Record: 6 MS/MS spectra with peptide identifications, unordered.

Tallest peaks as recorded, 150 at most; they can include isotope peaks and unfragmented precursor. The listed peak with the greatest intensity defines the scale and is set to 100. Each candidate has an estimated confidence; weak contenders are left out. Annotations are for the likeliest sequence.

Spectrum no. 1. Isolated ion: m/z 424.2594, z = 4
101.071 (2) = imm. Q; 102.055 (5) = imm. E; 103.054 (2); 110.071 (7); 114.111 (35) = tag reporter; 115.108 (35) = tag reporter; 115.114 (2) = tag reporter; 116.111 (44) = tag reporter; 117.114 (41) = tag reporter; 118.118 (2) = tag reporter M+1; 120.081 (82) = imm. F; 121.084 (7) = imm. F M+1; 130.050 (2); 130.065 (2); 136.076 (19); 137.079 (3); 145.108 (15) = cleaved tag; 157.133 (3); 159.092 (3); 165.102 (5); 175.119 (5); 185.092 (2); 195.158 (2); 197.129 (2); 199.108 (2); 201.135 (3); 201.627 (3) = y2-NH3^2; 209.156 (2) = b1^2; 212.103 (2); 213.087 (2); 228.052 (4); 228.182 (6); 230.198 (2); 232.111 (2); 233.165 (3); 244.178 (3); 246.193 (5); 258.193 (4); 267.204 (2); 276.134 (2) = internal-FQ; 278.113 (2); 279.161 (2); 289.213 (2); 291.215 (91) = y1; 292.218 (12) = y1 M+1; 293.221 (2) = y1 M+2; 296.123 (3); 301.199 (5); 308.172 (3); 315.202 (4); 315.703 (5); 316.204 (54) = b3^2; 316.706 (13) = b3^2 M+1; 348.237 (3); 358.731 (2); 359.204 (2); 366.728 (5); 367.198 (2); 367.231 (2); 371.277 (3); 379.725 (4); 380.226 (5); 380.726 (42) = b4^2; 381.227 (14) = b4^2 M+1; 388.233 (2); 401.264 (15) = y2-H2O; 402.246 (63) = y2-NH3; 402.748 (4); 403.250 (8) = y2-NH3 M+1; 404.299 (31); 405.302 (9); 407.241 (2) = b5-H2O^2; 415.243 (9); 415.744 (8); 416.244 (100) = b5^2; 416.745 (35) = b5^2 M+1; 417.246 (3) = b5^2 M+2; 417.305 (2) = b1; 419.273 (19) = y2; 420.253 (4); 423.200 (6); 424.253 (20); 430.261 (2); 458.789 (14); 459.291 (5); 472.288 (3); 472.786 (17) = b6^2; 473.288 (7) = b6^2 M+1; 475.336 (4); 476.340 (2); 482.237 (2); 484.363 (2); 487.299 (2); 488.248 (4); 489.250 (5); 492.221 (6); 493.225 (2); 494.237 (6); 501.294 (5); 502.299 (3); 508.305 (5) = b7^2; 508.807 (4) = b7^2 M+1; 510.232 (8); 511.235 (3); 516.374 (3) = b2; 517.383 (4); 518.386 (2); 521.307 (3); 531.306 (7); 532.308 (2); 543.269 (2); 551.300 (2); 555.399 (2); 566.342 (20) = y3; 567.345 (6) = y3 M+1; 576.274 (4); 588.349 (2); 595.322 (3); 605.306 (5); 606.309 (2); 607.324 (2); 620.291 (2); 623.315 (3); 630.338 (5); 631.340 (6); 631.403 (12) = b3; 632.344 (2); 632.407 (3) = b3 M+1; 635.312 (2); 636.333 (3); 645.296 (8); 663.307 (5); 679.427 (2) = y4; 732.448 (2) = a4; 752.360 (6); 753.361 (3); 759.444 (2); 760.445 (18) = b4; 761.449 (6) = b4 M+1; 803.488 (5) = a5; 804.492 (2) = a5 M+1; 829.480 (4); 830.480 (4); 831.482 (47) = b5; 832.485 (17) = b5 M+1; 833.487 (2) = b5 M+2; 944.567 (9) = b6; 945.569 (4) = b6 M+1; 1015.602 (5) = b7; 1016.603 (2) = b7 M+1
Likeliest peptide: (itraq4)-K(itraq4)VDEAIALFQK(itraq4) [99%]
Matched intensity: 69%

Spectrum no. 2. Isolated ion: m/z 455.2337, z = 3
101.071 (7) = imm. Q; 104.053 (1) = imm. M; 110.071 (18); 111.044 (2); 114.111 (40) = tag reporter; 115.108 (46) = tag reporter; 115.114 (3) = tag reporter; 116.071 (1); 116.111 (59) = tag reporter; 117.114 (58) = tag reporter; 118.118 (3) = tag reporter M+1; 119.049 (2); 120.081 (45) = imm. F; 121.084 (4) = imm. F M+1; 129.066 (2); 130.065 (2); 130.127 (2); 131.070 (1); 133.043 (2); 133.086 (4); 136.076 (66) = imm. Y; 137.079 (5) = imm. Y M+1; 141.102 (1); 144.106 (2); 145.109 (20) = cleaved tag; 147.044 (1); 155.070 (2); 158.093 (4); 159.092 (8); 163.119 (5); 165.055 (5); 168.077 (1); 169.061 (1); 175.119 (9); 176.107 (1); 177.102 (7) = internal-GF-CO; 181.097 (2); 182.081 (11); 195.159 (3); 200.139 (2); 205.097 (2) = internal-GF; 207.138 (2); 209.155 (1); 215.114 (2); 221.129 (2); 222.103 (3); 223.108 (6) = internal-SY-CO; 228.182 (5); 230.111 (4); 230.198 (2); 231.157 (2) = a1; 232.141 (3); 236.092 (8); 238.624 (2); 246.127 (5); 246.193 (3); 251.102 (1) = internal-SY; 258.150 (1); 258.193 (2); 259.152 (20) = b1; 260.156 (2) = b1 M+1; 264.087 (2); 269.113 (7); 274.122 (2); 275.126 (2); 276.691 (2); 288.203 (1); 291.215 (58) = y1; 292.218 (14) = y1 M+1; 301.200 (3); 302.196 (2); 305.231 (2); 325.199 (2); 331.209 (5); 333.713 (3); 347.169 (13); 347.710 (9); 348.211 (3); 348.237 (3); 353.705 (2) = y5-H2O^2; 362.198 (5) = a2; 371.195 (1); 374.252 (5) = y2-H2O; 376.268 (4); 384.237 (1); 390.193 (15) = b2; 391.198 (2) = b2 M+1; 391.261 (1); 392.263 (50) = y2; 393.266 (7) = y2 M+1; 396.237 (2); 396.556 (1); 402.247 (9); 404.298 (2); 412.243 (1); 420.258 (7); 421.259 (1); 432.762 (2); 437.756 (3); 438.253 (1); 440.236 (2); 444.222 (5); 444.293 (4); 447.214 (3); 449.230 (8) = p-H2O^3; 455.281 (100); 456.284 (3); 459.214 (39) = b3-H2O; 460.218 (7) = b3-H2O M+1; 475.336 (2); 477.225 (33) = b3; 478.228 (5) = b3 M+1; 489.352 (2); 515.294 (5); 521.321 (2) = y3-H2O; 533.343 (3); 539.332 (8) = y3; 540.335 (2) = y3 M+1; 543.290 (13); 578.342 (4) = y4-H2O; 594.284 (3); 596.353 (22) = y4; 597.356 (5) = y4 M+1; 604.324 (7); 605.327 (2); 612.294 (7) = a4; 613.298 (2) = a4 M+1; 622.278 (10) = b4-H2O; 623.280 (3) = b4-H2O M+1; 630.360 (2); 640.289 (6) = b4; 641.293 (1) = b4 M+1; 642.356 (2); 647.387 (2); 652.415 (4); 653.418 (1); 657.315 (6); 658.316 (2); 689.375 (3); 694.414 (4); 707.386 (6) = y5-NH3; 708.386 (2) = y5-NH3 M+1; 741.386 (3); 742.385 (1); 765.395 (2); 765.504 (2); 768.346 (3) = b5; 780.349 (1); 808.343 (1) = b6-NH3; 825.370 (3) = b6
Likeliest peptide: (itraq4)-NMSYQGFTK(itraq4) [99%]
Matched intensity: 63%

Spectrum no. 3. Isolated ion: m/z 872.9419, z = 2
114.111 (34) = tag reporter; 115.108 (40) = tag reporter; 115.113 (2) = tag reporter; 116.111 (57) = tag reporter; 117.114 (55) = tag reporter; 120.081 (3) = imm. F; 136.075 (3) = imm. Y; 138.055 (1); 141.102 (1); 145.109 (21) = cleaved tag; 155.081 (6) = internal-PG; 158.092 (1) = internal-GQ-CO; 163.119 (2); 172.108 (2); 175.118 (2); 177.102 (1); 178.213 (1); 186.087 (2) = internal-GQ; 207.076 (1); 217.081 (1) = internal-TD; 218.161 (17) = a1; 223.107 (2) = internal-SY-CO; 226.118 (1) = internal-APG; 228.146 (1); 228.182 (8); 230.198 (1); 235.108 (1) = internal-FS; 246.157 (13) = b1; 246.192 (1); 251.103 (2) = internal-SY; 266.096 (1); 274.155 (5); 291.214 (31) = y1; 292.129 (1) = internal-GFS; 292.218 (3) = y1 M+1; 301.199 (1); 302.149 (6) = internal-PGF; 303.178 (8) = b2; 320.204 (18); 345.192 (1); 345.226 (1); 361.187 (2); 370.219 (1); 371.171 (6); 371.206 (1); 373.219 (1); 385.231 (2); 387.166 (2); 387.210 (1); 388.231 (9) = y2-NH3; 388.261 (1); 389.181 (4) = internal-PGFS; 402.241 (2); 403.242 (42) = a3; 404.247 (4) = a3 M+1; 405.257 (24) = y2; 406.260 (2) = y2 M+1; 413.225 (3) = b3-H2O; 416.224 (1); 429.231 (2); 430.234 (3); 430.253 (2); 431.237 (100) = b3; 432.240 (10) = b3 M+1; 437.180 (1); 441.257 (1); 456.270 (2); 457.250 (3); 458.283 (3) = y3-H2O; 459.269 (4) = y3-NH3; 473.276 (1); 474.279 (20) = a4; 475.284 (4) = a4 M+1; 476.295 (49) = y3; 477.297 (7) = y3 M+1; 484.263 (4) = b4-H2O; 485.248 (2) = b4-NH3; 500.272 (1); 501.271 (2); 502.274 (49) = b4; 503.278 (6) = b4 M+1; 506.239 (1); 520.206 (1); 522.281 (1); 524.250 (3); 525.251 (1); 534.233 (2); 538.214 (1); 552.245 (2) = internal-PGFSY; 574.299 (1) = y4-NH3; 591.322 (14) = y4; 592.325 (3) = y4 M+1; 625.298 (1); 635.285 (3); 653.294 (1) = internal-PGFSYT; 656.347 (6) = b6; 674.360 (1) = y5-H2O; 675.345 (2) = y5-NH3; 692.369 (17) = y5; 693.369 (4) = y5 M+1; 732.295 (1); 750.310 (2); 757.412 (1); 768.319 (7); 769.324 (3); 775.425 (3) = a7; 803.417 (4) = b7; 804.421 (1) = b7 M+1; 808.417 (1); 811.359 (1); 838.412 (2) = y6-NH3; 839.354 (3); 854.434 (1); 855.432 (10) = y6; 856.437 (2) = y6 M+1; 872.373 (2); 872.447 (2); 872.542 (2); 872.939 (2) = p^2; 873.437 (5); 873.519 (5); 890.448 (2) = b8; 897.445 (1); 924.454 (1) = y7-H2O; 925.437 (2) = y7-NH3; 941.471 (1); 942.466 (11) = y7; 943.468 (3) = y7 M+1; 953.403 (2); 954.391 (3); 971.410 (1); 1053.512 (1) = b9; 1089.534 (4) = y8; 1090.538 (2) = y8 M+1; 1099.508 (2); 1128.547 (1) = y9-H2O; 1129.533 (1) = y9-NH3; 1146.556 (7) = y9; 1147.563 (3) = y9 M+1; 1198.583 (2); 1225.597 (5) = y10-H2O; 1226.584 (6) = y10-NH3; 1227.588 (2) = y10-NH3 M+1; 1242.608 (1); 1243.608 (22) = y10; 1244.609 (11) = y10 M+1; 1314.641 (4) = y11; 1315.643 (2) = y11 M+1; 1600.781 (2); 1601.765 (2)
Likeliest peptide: (itraq4)-TGQAPGFSYTDANK(itraq4) [99%]
Matched intensity: 84%

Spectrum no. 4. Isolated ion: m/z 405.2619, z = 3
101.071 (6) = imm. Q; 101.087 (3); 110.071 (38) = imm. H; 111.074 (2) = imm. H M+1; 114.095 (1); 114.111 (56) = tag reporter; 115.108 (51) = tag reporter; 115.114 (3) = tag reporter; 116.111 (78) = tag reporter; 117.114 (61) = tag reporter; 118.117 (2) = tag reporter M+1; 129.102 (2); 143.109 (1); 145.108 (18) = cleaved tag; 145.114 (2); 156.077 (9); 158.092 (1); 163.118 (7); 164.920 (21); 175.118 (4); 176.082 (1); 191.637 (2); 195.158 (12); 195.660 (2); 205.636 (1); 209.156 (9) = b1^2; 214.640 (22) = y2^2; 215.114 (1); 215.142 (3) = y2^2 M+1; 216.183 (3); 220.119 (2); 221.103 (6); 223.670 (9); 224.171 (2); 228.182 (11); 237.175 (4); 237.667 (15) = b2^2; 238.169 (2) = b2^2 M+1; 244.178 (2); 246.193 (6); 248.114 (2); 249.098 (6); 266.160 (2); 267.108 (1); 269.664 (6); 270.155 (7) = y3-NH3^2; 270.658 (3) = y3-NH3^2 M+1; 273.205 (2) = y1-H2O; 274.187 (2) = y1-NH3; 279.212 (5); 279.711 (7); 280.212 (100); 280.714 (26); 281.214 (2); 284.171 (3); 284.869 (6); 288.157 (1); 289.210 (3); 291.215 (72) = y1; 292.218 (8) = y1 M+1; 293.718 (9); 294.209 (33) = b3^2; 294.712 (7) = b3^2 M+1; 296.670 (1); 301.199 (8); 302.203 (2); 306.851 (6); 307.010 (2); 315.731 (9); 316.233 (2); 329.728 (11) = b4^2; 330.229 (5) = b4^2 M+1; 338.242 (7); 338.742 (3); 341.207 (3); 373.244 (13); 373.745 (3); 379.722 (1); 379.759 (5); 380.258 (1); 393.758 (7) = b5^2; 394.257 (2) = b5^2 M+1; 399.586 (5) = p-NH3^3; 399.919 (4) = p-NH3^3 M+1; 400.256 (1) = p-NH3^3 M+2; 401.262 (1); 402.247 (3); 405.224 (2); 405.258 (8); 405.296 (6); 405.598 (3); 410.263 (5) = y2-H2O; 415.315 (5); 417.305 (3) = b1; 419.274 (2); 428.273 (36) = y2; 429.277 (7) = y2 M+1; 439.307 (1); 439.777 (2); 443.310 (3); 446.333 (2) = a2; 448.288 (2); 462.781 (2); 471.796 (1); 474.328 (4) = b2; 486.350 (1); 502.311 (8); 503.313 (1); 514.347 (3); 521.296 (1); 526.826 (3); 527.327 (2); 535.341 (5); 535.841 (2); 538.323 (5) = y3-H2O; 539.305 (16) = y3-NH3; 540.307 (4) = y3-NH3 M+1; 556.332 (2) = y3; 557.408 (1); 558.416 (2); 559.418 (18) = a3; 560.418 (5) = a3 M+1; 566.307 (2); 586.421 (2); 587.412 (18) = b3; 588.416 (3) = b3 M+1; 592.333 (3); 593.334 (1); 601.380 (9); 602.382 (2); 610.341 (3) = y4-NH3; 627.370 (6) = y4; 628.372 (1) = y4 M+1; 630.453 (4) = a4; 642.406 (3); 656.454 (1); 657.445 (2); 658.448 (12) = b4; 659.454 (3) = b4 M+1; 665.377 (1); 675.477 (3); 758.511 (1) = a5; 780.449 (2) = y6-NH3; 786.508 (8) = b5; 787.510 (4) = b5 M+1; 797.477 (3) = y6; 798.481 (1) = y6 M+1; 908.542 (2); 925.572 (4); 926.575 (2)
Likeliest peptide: (itraq4)-K(itraq4)GLAQHK(itraq4) [99%]
Matched intensity: 60%

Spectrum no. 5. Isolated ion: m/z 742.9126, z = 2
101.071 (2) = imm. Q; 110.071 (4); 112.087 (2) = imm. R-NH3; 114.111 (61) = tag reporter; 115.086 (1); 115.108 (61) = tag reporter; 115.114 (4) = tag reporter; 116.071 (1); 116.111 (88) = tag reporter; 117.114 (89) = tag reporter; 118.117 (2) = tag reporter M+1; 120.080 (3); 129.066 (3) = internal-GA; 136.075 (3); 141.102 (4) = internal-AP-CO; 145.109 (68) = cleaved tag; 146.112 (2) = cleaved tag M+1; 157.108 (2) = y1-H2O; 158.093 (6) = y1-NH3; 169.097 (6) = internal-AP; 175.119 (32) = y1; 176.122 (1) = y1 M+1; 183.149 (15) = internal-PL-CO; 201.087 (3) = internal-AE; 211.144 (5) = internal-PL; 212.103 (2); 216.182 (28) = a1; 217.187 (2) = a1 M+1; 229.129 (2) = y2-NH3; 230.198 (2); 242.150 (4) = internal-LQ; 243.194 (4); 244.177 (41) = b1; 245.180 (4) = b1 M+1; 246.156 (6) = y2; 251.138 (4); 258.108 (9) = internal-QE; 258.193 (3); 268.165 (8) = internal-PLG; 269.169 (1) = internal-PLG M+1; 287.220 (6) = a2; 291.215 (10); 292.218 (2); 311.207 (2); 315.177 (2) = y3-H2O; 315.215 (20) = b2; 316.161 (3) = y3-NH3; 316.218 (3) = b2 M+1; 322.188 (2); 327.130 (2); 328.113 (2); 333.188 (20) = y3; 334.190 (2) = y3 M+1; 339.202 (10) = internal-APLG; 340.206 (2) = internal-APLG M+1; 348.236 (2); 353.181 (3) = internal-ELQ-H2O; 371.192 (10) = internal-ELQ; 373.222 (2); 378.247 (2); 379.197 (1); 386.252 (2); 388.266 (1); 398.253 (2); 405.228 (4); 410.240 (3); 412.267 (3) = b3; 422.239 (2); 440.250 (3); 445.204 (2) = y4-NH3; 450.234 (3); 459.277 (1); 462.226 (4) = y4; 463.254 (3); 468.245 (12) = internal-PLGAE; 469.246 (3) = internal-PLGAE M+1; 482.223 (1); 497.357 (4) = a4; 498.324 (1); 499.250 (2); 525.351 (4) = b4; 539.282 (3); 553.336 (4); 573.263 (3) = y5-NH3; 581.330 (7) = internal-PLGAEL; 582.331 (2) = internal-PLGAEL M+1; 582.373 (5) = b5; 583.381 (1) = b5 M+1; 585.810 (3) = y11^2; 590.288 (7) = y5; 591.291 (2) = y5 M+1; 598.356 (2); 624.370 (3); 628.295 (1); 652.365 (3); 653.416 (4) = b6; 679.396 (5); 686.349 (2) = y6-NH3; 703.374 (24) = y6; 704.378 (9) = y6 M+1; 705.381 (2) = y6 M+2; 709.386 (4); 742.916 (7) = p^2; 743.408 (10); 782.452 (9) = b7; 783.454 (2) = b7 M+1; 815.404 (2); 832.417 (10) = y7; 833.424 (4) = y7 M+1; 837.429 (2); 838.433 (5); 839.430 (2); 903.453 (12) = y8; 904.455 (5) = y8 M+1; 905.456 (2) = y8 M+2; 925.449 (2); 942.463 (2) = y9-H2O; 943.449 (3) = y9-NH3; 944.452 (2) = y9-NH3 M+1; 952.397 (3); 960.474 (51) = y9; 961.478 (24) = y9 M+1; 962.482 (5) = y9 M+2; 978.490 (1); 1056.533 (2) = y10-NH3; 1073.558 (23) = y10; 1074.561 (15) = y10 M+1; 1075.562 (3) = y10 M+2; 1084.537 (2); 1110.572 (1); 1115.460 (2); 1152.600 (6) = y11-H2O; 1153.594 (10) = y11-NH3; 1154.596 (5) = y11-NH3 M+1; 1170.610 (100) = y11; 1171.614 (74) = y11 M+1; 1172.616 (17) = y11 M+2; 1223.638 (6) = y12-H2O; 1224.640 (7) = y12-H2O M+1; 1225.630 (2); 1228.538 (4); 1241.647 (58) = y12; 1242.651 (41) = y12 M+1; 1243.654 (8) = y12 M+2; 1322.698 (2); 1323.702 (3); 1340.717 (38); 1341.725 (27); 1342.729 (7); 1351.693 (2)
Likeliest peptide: (itraq4)-VAPLGAELQESAR [99%]
Matched intensity: 85%

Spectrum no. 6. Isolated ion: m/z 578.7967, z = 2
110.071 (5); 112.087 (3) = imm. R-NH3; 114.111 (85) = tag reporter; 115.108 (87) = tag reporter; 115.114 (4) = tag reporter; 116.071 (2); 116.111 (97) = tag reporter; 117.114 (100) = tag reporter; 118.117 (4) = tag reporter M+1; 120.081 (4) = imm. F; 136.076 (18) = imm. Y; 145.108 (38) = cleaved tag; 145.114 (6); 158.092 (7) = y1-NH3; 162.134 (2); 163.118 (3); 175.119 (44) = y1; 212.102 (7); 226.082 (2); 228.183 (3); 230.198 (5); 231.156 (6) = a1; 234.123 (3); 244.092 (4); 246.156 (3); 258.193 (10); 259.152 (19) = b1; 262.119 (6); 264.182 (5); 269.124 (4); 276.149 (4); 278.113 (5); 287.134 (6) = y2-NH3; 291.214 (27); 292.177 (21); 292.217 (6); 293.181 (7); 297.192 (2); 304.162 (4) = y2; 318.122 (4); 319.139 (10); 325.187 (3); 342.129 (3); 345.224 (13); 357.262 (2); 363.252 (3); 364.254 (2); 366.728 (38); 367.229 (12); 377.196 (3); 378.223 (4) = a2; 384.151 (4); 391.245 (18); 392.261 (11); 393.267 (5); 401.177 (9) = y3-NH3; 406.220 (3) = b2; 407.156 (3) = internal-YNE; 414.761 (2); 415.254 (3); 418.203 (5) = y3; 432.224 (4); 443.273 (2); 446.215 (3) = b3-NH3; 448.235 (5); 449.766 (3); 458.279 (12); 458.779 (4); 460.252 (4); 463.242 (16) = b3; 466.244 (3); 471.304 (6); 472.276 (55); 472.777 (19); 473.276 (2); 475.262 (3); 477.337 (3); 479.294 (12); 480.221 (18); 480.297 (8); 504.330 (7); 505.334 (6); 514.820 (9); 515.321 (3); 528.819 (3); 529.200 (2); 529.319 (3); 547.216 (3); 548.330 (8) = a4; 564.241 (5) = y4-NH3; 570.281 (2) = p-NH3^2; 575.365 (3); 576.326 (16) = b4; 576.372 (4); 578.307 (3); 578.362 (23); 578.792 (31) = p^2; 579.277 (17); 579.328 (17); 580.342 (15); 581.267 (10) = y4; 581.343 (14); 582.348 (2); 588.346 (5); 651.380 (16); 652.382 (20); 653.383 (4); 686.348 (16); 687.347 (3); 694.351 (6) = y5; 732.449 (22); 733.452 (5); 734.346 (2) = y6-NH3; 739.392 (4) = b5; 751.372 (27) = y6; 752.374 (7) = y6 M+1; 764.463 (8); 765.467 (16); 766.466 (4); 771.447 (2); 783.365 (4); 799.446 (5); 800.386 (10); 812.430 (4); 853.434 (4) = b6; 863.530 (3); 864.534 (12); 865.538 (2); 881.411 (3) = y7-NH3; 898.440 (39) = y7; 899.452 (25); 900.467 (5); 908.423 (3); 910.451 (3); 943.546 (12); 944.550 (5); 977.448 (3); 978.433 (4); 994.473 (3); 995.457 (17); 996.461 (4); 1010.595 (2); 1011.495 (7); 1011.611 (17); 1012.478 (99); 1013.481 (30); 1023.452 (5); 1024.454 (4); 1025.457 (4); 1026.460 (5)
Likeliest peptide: (itraq4)-NFGLYNER [99%]
Matched intensity: 42%

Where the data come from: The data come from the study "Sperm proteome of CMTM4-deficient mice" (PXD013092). The sample is from Mus musculus. Experimental condition: material: sperm; itraq mix: Cmtm4 knockout and wild type. Proteolysis: trypsin. Data acquired on Q Exactive.